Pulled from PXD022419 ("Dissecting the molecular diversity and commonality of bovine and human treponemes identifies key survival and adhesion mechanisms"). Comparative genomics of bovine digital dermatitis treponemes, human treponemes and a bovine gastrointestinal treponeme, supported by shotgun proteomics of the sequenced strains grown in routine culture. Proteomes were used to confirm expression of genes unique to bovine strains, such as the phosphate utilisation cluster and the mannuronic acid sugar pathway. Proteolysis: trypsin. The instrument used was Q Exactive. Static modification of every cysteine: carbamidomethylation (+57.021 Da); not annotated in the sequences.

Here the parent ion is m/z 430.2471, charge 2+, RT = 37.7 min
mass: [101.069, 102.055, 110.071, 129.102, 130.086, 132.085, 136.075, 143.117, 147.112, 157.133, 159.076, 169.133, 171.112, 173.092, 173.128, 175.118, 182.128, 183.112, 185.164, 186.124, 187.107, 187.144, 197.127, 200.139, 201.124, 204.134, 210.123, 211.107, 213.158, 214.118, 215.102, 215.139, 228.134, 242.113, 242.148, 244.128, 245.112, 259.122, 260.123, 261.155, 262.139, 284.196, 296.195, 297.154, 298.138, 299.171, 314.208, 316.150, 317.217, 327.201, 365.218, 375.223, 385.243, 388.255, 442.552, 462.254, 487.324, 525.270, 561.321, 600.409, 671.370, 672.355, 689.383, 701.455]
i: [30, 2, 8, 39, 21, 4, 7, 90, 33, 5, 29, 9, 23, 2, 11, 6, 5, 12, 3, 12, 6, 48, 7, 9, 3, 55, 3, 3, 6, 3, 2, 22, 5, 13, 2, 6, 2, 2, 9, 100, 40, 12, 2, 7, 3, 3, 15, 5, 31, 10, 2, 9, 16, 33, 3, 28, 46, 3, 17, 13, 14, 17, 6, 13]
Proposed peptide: GLQVSIDK (confidence 99%)
Modified residues: none
Calculated mass: 858.4811 Da
Share of listed intensity explained: 38%
Backbone bonds with an ion: 6 of 7
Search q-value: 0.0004
Assigned peaks: a2 = 143.117 | y2 = 262.139 | y1-18 = 129.102 | y1 = 147.112 | immonium Q = 101.069 | y4 = 462.254 | b2 = 171.112 | y1-17 = 130.086 | y5 = 561.321 | y6-17 = 672.355 | y6-18 = 671.370 | y3 = 375.223 | y6 = 689.383 | y2-18 = 244.128 | int. SID = 316.150 | int. SID-18 = 298.138 | b3 = 299.171 | y2-17 = 245.112
Probable co-eluting peptide: SATIVAIGK (2+, m/z 430.27): b2 = 159.076 | y2 = 204.134 | b3 = 260.123 | y3 = 317.217 | y4 = 388.255 | y5 = 487.324 | y6 = 600.409 | y7 = 701.455